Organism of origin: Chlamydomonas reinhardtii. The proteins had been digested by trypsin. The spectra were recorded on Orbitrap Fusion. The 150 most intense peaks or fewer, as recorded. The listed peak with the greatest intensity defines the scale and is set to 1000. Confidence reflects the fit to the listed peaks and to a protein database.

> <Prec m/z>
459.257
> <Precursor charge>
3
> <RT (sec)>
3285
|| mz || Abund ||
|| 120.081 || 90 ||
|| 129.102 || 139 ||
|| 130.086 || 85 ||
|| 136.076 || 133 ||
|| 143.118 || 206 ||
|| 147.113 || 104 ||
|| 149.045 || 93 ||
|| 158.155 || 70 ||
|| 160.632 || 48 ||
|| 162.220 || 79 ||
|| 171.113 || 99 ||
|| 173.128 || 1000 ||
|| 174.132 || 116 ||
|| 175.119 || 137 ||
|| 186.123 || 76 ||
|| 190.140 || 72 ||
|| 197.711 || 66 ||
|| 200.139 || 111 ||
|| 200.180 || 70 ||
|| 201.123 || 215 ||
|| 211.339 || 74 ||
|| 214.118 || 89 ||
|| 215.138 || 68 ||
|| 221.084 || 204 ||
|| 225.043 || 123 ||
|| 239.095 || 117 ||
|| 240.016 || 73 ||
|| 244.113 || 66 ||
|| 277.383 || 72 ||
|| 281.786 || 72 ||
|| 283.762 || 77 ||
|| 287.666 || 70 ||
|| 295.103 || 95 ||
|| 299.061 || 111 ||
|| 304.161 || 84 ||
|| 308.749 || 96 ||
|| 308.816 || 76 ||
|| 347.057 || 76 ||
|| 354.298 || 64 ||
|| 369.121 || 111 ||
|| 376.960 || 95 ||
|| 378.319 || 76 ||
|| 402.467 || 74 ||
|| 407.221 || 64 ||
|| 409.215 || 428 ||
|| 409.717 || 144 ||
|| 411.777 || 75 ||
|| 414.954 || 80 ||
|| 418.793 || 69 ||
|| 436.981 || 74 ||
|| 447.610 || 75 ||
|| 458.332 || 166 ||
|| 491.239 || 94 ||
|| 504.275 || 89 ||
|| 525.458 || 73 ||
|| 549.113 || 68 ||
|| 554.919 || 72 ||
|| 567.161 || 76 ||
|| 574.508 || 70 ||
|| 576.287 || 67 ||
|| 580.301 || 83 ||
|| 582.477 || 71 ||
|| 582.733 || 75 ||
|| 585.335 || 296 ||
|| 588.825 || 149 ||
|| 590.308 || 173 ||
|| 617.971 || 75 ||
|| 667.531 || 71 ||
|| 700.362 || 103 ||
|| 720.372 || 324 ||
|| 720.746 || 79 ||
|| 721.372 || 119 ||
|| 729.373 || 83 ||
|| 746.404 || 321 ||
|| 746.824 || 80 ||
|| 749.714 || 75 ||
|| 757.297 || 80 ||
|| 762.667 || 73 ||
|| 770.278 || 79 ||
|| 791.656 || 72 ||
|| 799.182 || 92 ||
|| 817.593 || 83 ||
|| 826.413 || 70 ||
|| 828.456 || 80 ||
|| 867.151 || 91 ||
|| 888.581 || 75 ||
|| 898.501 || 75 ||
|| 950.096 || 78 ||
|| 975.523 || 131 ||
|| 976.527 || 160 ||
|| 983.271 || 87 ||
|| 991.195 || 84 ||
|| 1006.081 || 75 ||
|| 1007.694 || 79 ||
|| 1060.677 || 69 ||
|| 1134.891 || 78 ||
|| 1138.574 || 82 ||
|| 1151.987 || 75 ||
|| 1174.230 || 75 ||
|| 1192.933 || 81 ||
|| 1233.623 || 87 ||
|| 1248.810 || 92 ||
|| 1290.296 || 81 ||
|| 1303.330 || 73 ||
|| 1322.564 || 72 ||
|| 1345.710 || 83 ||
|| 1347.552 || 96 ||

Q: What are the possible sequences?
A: TVTVFKDPNNIK
Estimated probability: 0.99

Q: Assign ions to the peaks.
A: 173.128: a2; 585.335: y5; 201.123: b2; 976.527: y8 isotope; 129.102: y1-H2O; 975.523: y8; 174.132: a2 isotope; 147.113: y1; 700.362: y6; 120.081: imm(F); 130.086: y1-NH3; 828.456: y7

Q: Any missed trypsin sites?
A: 1: after K6.

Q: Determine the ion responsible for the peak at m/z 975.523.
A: m/z 975.523: y8, the last 8 residues (FKDPNNIK), charge 1+.